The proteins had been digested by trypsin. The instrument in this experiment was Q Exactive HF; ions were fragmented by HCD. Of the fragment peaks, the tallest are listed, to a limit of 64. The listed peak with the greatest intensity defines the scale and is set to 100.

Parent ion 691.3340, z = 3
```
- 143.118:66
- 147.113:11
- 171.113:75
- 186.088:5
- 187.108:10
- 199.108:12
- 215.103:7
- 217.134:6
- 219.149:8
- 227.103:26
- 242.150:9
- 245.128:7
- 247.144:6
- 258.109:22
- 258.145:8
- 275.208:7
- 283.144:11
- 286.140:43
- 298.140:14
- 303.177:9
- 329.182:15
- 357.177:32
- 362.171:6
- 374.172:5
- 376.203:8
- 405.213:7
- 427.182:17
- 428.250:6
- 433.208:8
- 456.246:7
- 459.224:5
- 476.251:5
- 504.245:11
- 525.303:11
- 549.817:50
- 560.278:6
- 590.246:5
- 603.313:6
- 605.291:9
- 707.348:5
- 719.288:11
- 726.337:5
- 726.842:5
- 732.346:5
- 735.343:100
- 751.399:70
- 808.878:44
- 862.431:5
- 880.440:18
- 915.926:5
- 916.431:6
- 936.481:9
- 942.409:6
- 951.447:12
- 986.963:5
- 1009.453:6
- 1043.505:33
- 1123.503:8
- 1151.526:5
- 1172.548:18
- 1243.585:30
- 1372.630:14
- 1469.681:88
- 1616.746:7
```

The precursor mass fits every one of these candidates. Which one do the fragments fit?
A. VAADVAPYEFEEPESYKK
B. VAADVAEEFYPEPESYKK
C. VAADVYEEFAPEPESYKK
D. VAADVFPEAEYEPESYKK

D, namely VAADVFPEAEYEPESYKK. Matched b and y fragment ions: 16 for A, 15 for B, 15 for C and 22 for D.

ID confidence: 0.99
Marked peaks: a2 143.118, y1 147.113, b2 171.113, int DV-CO 187.108, int PE-CO 199.108, int DV 215.103, int FP-CO 217.134, int VF-CO 219.149, int PE 227.103, b3 242.150, int FP 245.128, int VF 247.144, int AAD 258.109, y2 275.208, int ADV 286.140, int PEA 298.140, a4 329.182, b4 357.177, int DVF 362.171, int FPE 374.172, y6^2+ 376.203, int PEAE 427.182, a5 428.250, int ADVF 433.208, b5 456.246, int DVFP 459.224, y4 525.303, int PEAEY 590.246, b6 603.313, int PESYK 605.291, int PEAEYE 719.288, y12-H2O^2+ 726.337, y12-H2O^2+ isotope 726.842, y12^2+ 735.343, y6 751.399, y13^2+ 808.878, y7-H2O 862.431, y7 880.440, y15^2+ 915.926, y15^2+ isotope 916.431, y16^2+ 951.447, y17^2+ 986.963, y8 1043.505, y9 1172.548, y10 1243.585, y11 1372.630, y12 1469.681, y13 1616.746